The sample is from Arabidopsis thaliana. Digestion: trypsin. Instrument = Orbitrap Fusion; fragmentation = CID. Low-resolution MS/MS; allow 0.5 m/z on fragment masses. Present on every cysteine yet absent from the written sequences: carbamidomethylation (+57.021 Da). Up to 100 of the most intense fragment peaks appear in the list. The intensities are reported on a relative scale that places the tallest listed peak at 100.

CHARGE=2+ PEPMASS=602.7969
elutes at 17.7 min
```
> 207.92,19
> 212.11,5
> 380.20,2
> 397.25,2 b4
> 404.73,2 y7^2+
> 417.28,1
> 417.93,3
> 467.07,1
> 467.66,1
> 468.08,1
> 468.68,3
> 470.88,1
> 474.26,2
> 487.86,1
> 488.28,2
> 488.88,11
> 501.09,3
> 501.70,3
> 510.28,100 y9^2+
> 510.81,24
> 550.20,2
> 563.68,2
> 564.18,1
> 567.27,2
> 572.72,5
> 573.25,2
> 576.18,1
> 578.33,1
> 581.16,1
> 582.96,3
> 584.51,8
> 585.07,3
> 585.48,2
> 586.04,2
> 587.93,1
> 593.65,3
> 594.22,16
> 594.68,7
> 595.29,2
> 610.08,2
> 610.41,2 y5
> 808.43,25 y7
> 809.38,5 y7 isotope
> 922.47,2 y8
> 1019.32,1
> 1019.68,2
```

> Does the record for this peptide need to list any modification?
None to report.

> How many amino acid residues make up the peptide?
The peptide has 11 residues.

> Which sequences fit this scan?
ANPNPTPNHSR
Assignment confidence: almost certain

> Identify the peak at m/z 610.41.
At m/z 610.41: y5, corresponding to the last 5 residues (PNHSR), charge 1+.

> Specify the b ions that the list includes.
b4.